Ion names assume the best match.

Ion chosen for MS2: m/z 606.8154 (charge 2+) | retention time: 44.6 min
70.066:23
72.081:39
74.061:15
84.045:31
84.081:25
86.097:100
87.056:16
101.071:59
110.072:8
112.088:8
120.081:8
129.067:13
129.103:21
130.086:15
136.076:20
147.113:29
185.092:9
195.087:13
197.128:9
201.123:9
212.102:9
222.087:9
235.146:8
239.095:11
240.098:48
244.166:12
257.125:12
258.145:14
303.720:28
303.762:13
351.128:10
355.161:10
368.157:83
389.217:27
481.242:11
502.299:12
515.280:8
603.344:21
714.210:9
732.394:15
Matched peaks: 147.113: y1 +K, 389.217: y3 +NQ, 502.299: y4 +L, 603.344: y5 +T, 732.394: y6 +E, 240.098: b2 +[Gln->pyro-Glu]-QQ, 368.157: b3 +Q, 481.242: b4 +I, 129.103: y1-H2O, 130.086: y1-NH3, 258.145: y2-NH3, 222.087: b2-H2O, 351.128: b3-NH3, 84.045: a1, 212.102: a2, 257.125: int(QQ), 74.061: imm(T), 84.081: imm(K-NH3), 86.097: imm(L/I), 87.056: imm(N), 101.071: imm(Q)
Possible identities:
- [Gln->pyro-Glu]-QQQIETLNQK - 0.99
Chemical formula: C51H85N15O19
Intensity explained: 69%
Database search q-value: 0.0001
Order not fixed by the main ion series: Q1-Q2, N8-Q9

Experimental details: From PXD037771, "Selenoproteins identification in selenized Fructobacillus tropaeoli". The sample was prepared from Fructobacillus tropaeoli. Experimental condition: strain: CRL 2034; material: cell-free extract; medium: MRSf; time: 24 h growth; extract: size-exclusion chromatography selenium peak fraction, trypsin digest. The proteins underwent trypsin digestion. Acquisition details: instrument Q Exactive HF, fragmentation HCD.